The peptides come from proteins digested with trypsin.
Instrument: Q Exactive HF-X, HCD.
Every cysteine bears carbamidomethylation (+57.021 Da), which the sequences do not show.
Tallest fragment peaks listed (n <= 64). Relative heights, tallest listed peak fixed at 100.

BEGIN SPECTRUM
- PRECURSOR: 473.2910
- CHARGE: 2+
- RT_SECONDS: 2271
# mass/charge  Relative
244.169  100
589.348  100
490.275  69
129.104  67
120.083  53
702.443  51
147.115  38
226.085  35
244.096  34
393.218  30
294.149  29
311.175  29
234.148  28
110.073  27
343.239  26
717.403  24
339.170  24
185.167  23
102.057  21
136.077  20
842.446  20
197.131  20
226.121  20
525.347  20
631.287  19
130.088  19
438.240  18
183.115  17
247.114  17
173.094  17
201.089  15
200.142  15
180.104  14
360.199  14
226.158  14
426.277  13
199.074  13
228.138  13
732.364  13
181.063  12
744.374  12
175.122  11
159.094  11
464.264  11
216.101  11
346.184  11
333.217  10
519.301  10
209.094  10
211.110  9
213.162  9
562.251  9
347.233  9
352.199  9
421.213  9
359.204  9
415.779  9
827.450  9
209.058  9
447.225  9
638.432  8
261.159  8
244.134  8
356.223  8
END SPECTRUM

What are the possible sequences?
DKLLELSK
ID confidence: 0.99

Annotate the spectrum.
{"147.115": "y1+", "234.148": "y2+", "347.233": "y3+", "589.348": "y5+", "702.443": "y6+", "415.779": "y7++", "244.134": "b2+", "129.104": "y1-H2O+", "130.088": "y1-NH3+", "226.121": "b2-H2O+", "356.223": "int LLE", "102.057": "immonium E"}

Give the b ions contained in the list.
b2.

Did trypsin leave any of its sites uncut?
1 altogether: after K2.

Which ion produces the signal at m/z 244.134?
The peak at m/z 244.134 comes from b2+, that is, the first 2 residues (DK), charge 1+.